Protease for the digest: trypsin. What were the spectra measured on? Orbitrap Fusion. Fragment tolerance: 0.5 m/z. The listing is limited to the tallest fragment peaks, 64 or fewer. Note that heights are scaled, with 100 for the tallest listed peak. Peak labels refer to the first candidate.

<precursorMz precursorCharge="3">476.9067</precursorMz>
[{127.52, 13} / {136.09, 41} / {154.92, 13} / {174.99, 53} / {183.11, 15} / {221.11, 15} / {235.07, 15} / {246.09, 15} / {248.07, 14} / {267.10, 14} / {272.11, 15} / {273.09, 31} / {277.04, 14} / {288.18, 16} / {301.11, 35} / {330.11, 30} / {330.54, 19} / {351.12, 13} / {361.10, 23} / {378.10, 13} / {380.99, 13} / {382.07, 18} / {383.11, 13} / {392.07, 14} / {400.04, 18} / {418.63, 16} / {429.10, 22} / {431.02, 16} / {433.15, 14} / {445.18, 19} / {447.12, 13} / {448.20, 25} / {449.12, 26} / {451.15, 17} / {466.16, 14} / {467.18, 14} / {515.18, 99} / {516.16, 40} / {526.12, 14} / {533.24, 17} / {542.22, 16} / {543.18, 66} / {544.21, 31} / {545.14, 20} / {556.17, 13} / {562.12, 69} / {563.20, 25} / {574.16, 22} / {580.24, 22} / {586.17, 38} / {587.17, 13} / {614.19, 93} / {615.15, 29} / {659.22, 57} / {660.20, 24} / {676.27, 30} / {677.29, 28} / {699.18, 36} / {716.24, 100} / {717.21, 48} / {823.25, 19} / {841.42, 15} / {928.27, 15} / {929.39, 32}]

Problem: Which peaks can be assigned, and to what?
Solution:
y6	716.24
b4 or y9++	515.18
b5	614.19
y4	562.12
y5	659.22
y1	174.99
y6 isotope	717.21
imm. Y	136.09
b2	301.11
a2	273.09
y5++	330.11
b5 isotope	615.15
y3	448.20
y4 isotope	563.20
y5 isotope	660.20
b3	400.04
b3-H2O	382.07
y2	288.18

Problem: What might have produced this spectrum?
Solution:
1) HYVDVVGPNC[Carbamidomethyl]LR, 0.99

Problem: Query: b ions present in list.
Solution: b2, b3 and b5.

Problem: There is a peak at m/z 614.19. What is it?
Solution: m/z 614.19 is labelled b5, which refers to the first 5 residues (HYVDV), charge 1+.

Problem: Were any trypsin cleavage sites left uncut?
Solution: The peptide contains none.

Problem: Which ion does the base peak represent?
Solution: m/z: 716.24 | Ion: y6 | Description: the last 6 residues (GPNCLR), charge 1+